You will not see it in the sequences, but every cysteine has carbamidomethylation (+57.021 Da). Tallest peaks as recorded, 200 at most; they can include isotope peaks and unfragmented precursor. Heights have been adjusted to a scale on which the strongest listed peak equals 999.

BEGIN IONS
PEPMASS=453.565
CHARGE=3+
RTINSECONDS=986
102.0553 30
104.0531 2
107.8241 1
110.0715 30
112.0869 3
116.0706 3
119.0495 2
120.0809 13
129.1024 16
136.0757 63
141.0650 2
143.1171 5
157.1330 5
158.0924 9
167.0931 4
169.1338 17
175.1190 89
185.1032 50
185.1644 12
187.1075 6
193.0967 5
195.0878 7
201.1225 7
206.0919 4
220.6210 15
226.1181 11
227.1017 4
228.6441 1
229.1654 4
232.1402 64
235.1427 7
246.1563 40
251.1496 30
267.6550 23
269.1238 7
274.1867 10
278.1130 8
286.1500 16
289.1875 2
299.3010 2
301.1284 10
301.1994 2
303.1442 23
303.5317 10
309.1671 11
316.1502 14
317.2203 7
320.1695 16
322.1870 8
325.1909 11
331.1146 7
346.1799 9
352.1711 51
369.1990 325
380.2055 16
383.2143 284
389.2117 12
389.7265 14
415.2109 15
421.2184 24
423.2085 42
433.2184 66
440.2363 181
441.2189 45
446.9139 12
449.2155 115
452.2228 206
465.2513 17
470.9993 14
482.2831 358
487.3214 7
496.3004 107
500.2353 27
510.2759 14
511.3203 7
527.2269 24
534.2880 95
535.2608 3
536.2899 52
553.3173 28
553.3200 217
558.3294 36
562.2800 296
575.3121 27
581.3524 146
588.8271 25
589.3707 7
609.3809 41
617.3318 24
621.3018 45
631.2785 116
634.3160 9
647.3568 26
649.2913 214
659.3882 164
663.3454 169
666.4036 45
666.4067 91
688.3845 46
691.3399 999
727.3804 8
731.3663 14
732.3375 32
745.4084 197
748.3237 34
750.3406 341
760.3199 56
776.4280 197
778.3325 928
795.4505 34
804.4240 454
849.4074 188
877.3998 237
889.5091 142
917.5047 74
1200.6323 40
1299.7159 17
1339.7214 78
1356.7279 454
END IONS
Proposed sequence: [Formyl]-RFTESEVIHGR (fair, 75%); or RFT[Formyl]ESEVIHGR (speculative, 5%)
Localization is not certain.
Ion assignments for the leading candidate: 778.3325 [b6], 482.2831 [y4], 750.3406 [a6], 369.1990 [y3], 877.3998 [b7], 649.2913 [b5], 849.4074 [a7], 581.3524 [y5], 631.2785 [b5-H2O], 175.1190 [y1], 433.2184 [b3], 232.1402 [y2], 760.3199 [b6-H2O], 352.1711 [y3-NH3], 185.1032 [b1], 621.3018 [a5], 102.0553 [immonium E], 110.0715 [immonium H], 465.2513 [y4-NH3], 415.2109 [b3-H2O], 316.1502 [internal-SEV], 120.0809 [immonium F], 158.0924 [y1-NH3], 112.0869 [immonium R-NH3]

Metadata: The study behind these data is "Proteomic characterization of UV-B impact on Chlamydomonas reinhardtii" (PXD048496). Source species: Chlamydomonas reinhardtii. Experimental condition: material: cells, membrane-enriched pellet; treatment: UV-B; time: 16 h; medium: High Salt Medium. Digestion of the proteins employed trypsin. The instrument was Q Exactive HF.